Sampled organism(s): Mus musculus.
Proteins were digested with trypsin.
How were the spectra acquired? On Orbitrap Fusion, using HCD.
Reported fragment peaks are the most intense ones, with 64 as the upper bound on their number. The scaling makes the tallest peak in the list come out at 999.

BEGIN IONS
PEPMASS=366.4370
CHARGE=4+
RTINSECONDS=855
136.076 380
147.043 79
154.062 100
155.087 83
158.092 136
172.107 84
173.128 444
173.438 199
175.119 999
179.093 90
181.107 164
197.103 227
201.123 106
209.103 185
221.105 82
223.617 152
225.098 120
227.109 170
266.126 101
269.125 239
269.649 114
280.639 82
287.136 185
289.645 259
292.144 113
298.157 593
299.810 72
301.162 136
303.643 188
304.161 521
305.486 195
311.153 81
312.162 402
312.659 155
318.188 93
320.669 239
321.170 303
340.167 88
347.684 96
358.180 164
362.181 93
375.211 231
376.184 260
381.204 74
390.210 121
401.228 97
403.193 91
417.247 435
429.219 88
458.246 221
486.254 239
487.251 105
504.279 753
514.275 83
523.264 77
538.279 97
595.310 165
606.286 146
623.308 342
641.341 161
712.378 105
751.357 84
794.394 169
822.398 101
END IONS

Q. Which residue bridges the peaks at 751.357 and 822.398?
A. The gap amounts to 71.041; the matching residue is alanine (A) at residue mass 71.037.

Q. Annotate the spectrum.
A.
y1-NH3: 158.092
int(SL-CO): 173.128
y1: 175.119
int(AH-CO): 181.107
int(HS-CO): 197.103
int(SL): 201.123
int(AH): 209.103
int(HS): 225.098
int(QH): 266.126
y2-NH3: 287.136
b3: 301.162
b6-NH3++: 303.643
y2: 304.161
y5-H2O++: 312.162
y5-NH3++: 312.659
y5++: 321.170
b4-H2O: 340.167
y6-H2O++: 347.684
b4: 358.180
parent-NH3++++: 362.181
b7++: 376.184
b8-NH3++: 403.193
y3: 417.247
int(SRGQ): 429.219
y4-NH3: 487.251
y4: 504.279
a6: 595.310
b6: 623.308
y5: 641.341
y6: 712.378
b7: 751.357
b8: 822.398

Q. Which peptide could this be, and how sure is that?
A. {"GSRGQHQAHSLER": 0.99}

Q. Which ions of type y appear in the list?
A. y1, y2, y3, y4, y5 and y6.

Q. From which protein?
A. Myelin proteolipid protein (Plp1, P60202), residues 125 to 137.

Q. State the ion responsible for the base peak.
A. m/z 175.119 is y1: the last residue (R), charge 1+.

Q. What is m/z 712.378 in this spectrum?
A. The ion y6 accounts for m/z 712.378: the last 6 residues (AHSLER), charge 1+.